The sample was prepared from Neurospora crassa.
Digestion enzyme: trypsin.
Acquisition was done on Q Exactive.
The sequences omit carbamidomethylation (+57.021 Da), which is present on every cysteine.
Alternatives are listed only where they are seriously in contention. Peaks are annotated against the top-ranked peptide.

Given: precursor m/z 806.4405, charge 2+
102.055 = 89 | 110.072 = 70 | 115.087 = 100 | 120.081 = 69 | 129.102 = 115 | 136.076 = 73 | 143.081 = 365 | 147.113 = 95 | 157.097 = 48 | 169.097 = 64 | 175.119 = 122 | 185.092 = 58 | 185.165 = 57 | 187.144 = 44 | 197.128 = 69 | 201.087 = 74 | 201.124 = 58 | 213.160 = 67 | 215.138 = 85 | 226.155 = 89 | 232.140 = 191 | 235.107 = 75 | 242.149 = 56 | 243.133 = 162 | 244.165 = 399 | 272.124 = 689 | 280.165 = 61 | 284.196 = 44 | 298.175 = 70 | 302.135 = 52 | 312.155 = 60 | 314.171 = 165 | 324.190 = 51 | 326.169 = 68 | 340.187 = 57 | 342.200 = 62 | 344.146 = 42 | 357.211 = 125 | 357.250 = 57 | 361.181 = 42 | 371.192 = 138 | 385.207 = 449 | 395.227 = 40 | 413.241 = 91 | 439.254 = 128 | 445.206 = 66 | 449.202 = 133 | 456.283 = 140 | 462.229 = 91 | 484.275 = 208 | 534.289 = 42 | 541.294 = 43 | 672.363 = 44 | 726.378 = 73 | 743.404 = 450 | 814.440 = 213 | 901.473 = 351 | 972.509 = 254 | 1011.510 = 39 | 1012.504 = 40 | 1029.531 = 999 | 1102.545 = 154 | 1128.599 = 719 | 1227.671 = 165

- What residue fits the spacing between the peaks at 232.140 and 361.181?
  The gap equals 129.041 and corresponds to glutamate (E), which has a residue mass of 129.043.

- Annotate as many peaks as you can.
  175.119 y1+, 232.140 y2+, 361.181 y3+, 462.229 y4+, 743.404 y7+, 814.440 y8+, 901.473 y9+, 972.509 y10+, 1029.531 y11+, 1128.599 y12+, 1227.671 y13+, 143.081 b2+, 272.124 b3+, 385.207 b4+, 484.275 b5+, 445.206 y4-NH3+, 726.378 y7-NH3+, 1012.504 y11-NH3+, 115.087 a2+, 357.211 a4+, 456.283 a5+, 129.102 int VG-CO, 157.097 int VG, 169.097 int AP, 185.165 int LV-CO, 187.144 int IT-CO, 197.128 int IT-H2O, 201.087 int AE, 213.160 int LV, 215.138 int IT, 243.133 int EL, 314.171 int AEL, 324.190 int ELV-H2O, 342.200 int ELV, 413.241 int AELV, 102.055 Imm-E

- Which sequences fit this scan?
  AAELVVGASAPAITEGR
Confidence: 99%
Could also be: none close

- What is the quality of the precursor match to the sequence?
  m/z (calc) = 806.4387; error = +2.3 ppm.

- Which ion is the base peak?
  m/z 1029.531 is assigned as y11+, that is, the last 11 residues (GASAPAITEGR), charge 1+.